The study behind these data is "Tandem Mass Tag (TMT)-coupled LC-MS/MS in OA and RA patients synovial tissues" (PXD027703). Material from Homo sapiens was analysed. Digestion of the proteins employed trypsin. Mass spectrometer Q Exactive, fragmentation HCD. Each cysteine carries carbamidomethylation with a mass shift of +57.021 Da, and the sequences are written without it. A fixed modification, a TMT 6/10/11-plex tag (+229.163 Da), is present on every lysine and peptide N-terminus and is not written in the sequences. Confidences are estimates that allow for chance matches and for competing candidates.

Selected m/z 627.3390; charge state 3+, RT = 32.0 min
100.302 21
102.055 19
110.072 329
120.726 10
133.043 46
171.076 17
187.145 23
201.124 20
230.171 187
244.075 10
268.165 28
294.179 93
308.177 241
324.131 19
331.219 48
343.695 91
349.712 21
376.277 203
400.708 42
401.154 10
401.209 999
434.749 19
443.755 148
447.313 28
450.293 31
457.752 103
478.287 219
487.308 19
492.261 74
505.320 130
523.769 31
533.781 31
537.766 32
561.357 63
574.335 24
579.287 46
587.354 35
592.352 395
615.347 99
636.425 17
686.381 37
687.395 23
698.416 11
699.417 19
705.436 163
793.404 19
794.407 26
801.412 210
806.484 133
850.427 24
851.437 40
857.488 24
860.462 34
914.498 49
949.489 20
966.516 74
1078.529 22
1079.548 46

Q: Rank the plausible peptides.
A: TFHADICTLSEK
Conf.: very high, 99%
Could also be: n/a

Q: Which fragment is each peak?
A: 102.055 is E immonium; 110.072 is H immonium; 133.043 is C(cam) immonium; 201.124 is internal LS; 230.171 is whole tag; 308.177 is b3++; 324.131 is internal HAD; 331.219 is b1; 343.695 is b4++; 376.277 is y1; 401.209 is b5++; 450.293 is a2; 457.752 is b6++; 478.287 is b2; 487.308 is y2-H2O; 505.320 is y2; 537.766 is b7++; 579.287 is b8-H2O++; 587.354 is a3; 592.352 is y3; 615.347 is b3; 686.381 is b4; 705.436 is y4; 801.412 is b5; 806.484 is y5; 914.498 is b6; 949.489 is y6-NH3; 966.516 is y6

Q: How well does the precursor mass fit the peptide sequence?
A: The computed m/z is 627.3378; the error is therefore +1.9 ppm.